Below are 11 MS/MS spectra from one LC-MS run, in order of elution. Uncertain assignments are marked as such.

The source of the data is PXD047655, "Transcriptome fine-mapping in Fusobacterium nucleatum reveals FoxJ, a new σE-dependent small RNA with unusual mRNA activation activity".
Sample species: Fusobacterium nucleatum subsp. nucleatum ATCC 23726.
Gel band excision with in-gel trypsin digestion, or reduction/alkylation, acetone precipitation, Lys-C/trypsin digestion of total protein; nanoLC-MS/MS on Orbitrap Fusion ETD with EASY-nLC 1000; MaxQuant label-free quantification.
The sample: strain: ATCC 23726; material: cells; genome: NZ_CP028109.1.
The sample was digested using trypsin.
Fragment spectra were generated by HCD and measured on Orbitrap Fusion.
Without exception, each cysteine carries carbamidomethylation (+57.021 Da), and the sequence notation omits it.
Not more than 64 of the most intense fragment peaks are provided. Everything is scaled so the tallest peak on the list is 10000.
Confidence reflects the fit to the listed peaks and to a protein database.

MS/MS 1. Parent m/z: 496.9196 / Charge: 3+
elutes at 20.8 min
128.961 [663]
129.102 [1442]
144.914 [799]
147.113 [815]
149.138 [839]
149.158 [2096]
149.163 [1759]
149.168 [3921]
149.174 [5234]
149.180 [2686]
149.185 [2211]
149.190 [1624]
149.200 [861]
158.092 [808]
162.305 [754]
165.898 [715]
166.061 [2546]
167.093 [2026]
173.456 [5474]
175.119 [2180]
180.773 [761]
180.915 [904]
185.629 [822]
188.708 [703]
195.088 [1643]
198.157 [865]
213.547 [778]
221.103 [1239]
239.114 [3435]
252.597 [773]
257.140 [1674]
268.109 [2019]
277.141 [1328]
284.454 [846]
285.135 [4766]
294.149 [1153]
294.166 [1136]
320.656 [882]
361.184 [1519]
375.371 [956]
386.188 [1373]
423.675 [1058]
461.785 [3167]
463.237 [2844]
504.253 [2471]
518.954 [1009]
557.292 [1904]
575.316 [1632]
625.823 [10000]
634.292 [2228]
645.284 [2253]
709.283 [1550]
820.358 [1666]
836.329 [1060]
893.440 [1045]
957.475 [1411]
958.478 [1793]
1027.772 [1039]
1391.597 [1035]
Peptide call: THHRPNELSGGQR (prob. 0.90)
Residues whose order the peaks leave open: P5-L8, S9-Q12
Interpreted peaks:
128.961 [663] [n/a]
129.102 [1442] [n/a]
144.914 [799] [n/a]
147.113 [815] [n/a]
149.138 [839] [n/a]
149.158 [2096] [n/a]
149.163 [1759] [n/a]
149.168 [3921] [n/a]
149.174 [5234] [n/a]
149.180 [2686] [n/a]
149.185 [2211] [n/a]
149.190 [1624] [n/a]
149.200 [861] [n/a]
158.092 [808] [y(1)-NH3]
162.305 [754] [n/a]
165.898 [715] [n/a]
166.061 [2546] [n/a]
167.093 [2026] [n/a]
173.456 [5474] [n/a]
175.119 [2180] [y(1)]
180.773 [761] [n/a]
180.915 [904] [n/a]
185.629 [822] [n/a]
188.708 [703] [n/a]
195.088 [1643] [n/a]
198.157 [865] [n/a]
213.547 [778] [n/a]
221.103 [1239] [b(2)-H2O]
239.114 [3435] [b(2)]
252.597 [773] [n/a]
257.140 [1674] [n/a]
268.109 [2019] [n/a]
277.141 [1328] [n/a]
284.454 [846] [n/a]
285.135 [4766] [n/a]
294.149 [1153] [n/a]
294.166 [1136] [n/a]
320.656 [882] [n/a]
361.184 [1519] [n/a]
375.371 [956] [n/a]
386.188 [1373] [n/a]
423.675 [1058] [n/a]
461.785 [3167] [n/a]
463.237 [2844] [y(12)^3+]
504.253 [2471] [y(5)]
518.954 [1009] [n/a]
557.292 [1904] [y(10)^2+]
575.316 [1632] [n/a]
625.823 [10000] [y(11)^2+]
634.292 [2228] [n/a]
645.284 [2253] [n/a]
709.283 [1550] [n/a]
820.358 [1666] [n/a]
836.329 [1060] [n/a]
893.440 [1045] [n/a]
957.475 [1411] [y(9)]
958.478 [1793] [n/a]
1027.772 [1039] [n/a]
1391.597 [1035] [n/a]

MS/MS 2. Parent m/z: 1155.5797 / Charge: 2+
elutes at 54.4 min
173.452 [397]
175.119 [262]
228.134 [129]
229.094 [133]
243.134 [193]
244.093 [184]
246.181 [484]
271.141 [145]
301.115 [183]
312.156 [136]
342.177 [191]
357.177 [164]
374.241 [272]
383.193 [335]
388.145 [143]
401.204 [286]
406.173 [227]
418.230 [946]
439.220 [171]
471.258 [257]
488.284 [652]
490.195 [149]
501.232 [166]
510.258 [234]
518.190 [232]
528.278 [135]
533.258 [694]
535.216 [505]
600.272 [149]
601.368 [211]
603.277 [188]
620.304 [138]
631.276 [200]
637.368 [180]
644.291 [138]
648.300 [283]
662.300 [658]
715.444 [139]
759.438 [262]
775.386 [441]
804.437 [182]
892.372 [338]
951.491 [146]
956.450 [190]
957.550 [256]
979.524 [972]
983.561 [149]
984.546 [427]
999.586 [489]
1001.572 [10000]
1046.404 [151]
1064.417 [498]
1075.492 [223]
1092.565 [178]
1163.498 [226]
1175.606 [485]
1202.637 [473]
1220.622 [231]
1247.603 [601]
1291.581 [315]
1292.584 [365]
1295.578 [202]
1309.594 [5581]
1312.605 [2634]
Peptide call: VGDKVIFNKFSGNEIEDGDVK (prob. 0.90)
Residues whose order the peaks leave open: V1-F7, N8-K9, F10-S11, G12-E14, G18-D19, V20-K21
Interpreted peaks:
173.452 [397] [n/a]
175.119 [262] [n/a]
228.134 [129] [n/a]
229.094 [133] [n/a]
243.134 [193] [int EI]
244.093 [184] [int NE]
246.181 [484] [y(2)]
271.141 [145] [n/a]
301.115 [183] [int GNE]
312.156 [136] [n/a]
342.177 [191] [n/a]
357.177 [164] [int NEI]
374.241 [272] [n/a]
383.193 [335] [b(4)-NH3]
388.145 [143] [int SGNE]
401.204 [286] [y(4)-NH3]
406.173 [227] [int FSGN]
418.230 [946] [y(4)]
439.220 [171] [n/a]
471.258 [257] [n/a]
488.284 [652] [n/a]
490.195 [149] [n/a]
501.232 [166] [n/a]
510.258 [234] [n/a]
518.190 [232] [n/a]
528.278 [135] [n/a]
533.258 [694] [y(5)]
535.216 [505] [n/a]
600.272 [149] [n/a]
601.368 [211] [n/a]
603.277 [188] [n/a]
620.304 [138] [n/a]
631.276 [200] [n/a]
637.368 [180] [n/a]
644.291 [138] [y(6)-H2O]
648.300 [283] [n/a]
662.300 [658] [y(6)]
715.444 [139] [n/a]
759.438 [262] [b(7)]
775.386 [441] [y(7)]
804.437 [182] [n/a]
892.372 [338] [n/a]
951.491 [146] [n/a]
956.450 [190] [n/a]
957.550 [256] [n/a]
979.524 [972] [n/a]
983.561 [149] [b(9)-H2O]
984.546 [427] [b(9)-NH3]
999.586 [489] [n/a]
1001.572 [10000] [b(9)]
1046.404 [151] [n/a]
1064.417 [498] [n/a]
1075.492 [223] [y(10)]
1092.565 [178] [n/a]
1163.498 [226] [n/a]
1175.606 [485] [n/a]
1202.637 [473] [n/a]
1220.622 [231] [n/a]
1247.603 [601] [n/a]
1291.581 [315] [y(12)-H2O]
1292.584 [365] [y(12)-H2O 13C]
1295.578 [202] [n/a]
1309.594 [5581] [y(12)]
1312.605 [2634] [n/a]

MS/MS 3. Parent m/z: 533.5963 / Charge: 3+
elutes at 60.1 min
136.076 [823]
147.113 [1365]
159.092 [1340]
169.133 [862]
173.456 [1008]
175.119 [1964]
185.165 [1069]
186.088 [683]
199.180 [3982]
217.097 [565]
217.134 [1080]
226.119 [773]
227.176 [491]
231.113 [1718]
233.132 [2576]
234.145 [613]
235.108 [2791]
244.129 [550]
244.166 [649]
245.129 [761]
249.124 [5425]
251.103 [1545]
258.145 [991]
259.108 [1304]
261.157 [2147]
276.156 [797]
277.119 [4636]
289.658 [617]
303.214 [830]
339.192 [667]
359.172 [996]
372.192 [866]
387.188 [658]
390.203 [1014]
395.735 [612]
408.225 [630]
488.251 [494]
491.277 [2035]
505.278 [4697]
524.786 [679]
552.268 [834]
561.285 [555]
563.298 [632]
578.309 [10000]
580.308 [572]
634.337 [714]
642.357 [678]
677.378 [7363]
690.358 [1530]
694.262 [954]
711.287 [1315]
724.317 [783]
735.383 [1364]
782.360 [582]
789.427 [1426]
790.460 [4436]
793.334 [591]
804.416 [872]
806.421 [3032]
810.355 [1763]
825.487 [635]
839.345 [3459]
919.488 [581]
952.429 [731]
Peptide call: no peptide assigned

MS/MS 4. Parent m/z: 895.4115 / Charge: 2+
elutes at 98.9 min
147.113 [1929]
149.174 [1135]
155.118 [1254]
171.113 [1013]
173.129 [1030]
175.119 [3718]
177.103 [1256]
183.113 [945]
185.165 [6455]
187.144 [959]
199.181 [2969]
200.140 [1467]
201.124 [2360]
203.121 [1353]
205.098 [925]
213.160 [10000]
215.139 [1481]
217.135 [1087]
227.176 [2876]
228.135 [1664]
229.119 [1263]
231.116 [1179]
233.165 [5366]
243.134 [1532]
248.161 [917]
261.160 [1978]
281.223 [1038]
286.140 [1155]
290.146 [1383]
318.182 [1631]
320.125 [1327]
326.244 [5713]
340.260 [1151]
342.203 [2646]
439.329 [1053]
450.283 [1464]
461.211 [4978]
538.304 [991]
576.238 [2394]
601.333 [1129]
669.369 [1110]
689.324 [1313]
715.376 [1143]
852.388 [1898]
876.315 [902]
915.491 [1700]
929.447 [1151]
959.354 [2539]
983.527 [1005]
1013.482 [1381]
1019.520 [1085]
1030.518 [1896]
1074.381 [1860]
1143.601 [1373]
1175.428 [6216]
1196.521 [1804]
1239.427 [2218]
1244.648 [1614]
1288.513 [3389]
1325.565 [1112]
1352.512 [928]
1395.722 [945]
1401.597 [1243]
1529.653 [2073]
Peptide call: none found
Part of the spectrum fits: VLLLITDM(ox)CSMYCR, charge 2, m/z 895.92; its peaks: y(1) at 175.119, b(2) at 213.160, b(3) at 326.244, b(4) at 439.329, y(6) at 876.315, y(9) at 1239.427, y(10) at 1352.512

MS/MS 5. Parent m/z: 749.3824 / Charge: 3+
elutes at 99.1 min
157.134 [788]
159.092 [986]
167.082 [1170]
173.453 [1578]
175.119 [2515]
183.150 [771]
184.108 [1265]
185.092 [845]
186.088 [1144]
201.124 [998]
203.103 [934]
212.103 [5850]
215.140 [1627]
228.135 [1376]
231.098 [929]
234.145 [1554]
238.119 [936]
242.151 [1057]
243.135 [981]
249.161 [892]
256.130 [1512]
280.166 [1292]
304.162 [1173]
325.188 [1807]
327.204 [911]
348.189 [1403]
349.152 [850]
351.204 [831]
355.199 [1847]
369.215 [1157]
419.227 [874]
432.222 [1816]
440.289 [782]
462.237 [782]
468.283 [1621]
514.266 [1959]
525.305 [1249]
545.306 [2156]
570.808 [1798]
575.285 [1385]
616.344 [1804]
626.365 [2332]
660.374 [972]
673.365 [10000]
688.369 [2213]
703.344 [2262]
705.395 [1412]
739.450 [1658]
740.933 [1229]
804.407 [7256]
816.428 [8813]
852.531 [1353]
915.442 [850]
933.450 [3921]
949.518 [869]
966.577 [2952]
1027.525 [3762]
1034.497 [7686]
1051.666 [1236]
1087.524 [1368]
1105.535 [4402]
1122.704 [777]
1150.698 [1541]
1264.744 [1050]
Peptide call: unknown

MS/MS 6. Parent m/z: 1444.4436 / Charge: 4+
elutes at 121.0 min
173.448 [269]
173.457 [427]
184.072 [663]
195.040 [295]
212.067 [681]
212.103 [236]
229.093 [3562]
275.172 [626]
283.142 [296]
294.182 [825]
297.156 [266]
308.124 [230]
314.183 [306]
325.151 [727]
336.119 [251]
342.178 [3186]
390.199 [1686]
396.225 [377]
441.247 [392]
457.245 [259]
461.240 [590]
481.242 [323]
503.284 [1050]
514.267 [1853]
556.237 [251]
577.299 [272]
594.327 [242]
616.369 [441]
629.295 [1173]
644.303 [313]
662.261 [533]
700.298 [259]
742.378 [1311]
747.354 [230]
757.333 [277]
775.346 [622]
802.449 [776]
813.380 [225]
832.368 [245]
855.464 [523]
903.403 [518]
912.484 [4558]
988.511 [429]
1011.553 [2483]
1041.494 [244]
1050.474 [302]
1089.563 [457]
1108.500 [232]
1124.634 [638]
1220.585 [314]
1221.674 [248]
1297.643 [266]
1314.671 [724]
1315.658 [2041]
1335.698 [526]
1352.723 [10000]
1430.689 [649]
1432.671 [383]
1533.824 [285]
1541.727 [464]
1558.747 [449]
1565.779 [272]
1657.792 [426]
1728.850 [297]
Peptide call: none found

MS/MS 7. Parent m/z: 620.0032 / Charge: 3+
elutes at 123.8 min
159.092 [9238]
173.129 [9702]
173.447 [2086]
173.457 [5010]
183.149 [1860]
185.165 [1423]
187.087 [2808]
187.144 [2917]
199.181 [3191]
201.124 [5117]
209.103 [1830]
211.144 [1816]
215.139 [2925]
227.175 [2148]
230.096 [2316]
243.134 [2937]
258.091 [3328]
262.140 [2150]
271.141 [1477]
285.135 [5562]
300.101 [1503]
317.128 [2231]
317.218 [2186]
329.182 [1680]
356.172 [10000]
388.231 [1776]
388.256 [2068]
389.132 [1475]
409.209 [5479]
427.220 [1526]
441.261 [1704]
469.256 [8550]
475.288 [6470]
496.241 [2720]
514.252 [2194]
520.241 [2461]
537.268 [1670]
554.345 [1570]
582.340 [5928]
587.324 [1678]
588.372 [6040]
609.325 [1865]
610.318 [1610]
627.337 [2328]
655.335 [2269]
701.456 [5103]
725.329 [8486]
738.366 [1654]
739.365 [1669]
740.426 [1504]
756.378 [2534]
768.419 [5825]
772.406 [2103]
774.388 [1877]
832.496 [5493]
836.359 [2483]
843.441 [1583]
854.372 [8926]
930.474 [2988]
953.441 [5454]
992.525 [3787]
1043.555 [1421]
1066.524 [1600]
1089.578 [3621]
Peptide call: unidentified
Part of the spectrum fits: FHAIIWPCMLLSAGIK, charge 3, m/z 619.67; its peaks: b(2) at 285.135, y(3) at 317.218, b(3) at 356.172, y(4) at 388.256, b(4) at 469.256, y(5) at 475.288, b(5) at 582.340, y(6) at 588.372, y(7) at 701.456, b(6) at 768.419, y(8) at 832.496, y(9) at 992.525, y(10) at 1089.578

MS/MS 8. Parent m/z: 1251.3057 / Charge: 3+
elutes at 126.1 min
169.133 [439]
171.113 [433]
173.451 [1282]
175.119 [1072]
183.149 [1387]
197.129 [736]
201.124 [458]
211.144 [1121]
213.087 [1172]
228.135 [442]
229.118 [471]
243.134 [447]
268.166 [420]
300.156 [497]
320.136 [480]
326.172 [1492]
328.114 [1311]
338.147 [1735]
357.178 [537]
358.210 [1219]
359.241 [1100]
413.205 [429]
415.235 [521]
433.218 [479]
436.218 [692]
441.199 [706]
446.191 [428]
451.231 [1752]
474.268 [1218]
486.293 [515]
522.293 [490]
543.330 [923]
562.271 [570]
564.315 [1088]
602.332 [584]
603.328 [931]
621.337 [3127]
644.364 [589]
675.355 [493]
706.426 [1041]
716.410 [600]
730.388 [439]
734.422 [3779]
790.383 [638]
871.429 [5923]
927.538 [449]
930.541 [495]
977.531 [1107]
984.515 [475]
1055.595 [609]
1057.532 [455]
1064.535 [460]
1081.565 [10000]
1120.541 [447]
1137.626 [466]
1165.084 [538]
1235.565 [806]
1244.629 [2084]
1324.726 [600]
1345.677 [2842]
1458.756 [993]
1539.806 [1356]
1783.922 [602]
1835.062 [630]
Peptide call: none found

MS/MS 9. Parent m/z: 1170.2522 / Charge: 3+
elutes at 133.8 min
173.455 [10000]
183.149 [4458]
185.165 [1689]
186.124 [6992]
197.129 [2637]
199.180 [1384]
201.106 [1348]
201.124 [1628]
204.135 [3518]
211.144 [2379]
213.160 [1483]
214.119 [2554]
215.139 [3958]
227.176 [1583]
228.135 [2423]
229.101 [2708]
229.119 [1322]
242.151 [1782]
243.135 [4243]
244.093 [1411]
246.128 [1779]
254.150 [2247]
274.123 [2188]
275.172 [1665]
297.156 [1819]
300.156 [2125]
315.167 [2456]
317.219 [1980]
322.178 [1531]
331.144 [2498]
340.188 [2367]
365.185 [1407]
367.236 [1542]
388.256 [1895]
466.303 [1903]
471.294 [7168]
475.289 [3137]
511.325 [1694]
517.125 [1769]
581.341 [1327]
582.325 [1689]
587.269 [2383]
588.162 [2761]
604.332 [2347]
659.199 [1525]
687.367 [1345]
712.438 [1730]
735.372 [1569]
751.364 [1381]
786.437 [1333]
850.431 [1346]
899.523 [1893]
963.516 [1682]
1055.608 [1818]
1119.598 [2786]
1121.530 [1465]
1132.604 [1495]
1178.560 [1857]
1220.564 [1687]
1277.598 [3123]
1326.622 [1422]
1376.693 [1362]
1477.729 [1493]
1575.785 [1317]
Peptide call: ELPLPM(ox)MNILNGGAHADSAVDVQEFMIQPVGAK (prob. 0.25); or ELPLPMM(ox)NILNGGAHADSAVDVQEFMIQPVGAK (prob. 0.20); or ELPLPMMNILNGGAHADSAVDVQEFM(ox)IQPVGAK (prob. 0.10); or something else (prob. 0.45)
These differ only in where the modification sits.
Interpreted peaks for the first candidate:
173.455 [10000] [n/a]
183.149 [4458] [n/a]
185.165 [1689] [n/a]
186.124 [6992] [n/a]
197.129 [2637] [n/a]
199.180 [1384] [n/a]
201.106 [1348] [n/a]
201.124 [1628] [y(2)-NH3]
204.135 [3518] [n/a]
211.144 [2379] [n/a]
213.160 [1483] [n/a]
214.119 [2554] [n/a]
215.139 [3958] [a(2)]
227.176 [1583] [n/a]
228.135 [2423] [n/a]
229.101 [2708] [n/a]
229.119 [1322] [n/a]
242.151 [1782] [n/a]
243.135 [4243] [b(2)]
244.093 [1411] [n/a]
246.128 [1779] [n/a]
254.150 [2247] [n/a]
274.123 [2188] [n/a]
275.172 [1665] [y(3)]
297.156 [1819] [n/a]
300.156 [2125] [n/a]
315.167 [2456] [n/a]
317.219 [1980] [n/a]
322.178 [1531] [b(3)-H2O]
331.144 [2498] [n/a]
340.188 [2367] [b(3)]
365.185 [1407] [n/a]
367.236 [1542] [n/a]
388.256 [1895] [n/a]
466.303 [1903] [n/a]
471.294 [7168] [y(5)]
475.289 [3137] [n/a]
511.325 [1694] [n/a]
517.125 [1769] [n/a]
581.341 [1327] [n/a]
582.325 [1689] [y(6)-NH3]
587.269 [2383] [n/a]
588.162 [2761] [n/a]
604.332 [2347] [n/a]
659.199 [1525] [n/a]
687.367 [1345] [n/a]
712.438 [1730] [y(7)]
735.372 [1569] [n/a]
751.364 [1381] [n/a]
786.437 [1333] [n/a]
850.431 [1346] [n/a]
899.523 [1893] [n/a]
963.516 [1682] [n/a]
1055.608 [1818] [n/a]
1119.598 [2786] [y(10)]
1121.530 [1465] [n/a]
1132.604 [1495] [n/a]
1178.560 [1857] [n/a]
1220.564 [1687] [n/a]
1277.598 [3123] [n/a]
1326.622 [1422] [n/a]
1376.693 [1362] [n/a]
1477.729 [1493] [n/a]
1575.785 [1317] [n/a]

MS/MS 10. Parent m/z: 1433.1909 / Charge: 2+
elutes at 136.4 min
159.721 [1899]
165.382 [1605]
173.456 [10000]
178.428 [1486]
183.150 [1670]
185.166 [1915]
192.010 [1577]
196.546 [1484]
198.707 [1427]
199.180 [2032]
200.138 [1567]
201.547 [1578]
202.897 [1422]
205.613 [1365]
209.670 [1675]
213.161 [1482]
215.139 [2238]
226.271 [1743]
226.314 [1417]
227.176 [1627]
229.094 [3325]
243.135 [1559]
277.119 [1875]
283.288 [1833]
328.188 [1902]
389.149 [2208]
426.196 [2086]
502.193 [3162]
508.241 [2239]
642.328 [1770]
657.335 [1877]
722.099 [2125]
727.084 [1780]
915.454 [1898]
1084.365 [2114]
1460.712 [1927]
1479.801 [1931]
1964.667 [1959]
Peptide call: unassigned

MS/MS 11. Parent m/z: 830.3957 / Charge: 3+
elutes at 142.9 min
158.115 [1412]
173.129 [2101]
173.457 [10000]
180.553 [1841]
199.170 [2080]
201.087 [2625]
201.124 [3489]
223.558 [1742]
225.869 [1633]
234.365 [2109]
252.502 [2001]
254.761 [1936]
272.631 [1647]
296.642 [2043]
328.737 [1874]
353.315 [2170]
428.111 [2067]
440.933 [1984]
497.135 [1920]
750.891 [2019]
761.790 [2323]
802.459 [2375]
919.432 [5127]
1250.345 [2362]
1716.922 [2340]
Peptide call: not identified